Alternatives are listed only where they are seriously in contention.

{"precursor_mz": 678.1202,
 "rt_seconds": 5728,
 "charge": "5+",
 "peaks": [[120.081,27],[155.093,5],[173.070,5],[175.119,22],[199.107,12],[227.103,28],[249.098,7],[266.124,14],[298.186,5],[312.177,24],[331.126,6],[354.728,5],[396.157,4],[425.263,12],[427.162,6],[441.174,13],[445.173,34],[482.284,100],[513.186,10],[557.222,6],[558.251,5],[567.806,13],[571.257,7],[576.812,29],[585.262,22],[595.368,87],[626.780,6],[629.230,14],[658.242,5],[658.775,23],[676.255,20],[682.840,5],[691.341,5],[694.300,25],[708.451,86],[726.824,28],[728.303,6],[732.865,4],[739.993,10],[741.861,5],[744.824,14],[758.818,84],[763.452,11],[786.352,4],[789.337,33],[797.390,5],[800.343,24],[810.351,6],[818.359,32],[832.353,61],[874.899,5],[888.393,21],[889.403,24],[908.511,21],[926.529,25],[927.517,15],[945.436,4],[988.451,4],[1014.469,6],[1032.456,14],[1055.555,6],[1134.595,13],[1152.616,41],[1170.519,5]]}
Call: HQC[Carbamidomethyl]SYLVGSHM[Oxidation]AEFLQTGGDPEW[Dioxidation]LLGLHR
Certainty: 0.90
Formula: C148H220N42O46S2
Calculated monoisotopic mass: 3385.5608 Da
Error: +1.1 ppm
Protein: Sestrin-2 (SESN2, P58004)
Position in protein: 123-151
Taxon: Homo sapiens
Precursor neutral mass: 3385.565 Da
Residues whose order the peaks leave open: H1-Q2, C3-S4, L15-Q16, G18-D20
Interpreted peaks: 120.081 = immonium F, 175.119 = y1, 199.107 = int. PE-CO, 227.103 = int. PE, 249.098 = b2-NH3, 266.124 = b2, 298.186 = y5++, 312.177 = y2, 331.126 = int. TGGD, 354.728 = y6++, 425.263 = y3, 427.162 = int. PEW[Dioxidation]-H2O, 445.173 = int. PEW[Dioxidation], 482.284 = y4, 513.186 = b4, 558.251 = int. PEW[Dioxidation]L, 567.806 = y9-H2O++, 576.812 = y9++, 585.262 = b10++, 595.368 = y5, 658.242 = b5-H2O, 658.775 = b11++, 676.255 = b5, 682.840 = y12-NH3++, 691.341 = y12++, 694.300 = b12++, 708.451 = y6, 732.865 = y13-H2O++, 741.861 = y13++, 758.818 = b13++, 789.337 = b6, 797.390 = y14-NH3++, 832.353 = b14++, 888.393 = b7, 926.529 = y7, 945.436 = b8, 1032.456 = b9, 1055.555 = y8, 1134.595 = y9-H2O, 1152.616 = y9

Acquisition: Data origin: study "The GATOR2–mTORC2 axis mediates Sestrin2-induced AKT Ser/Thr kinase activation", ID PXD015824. The sample comes from Homo sapiens. Protease: trypsin. Tandem mass spectra were obtained on Orbitrap Fusion by means of HCD fragmentation.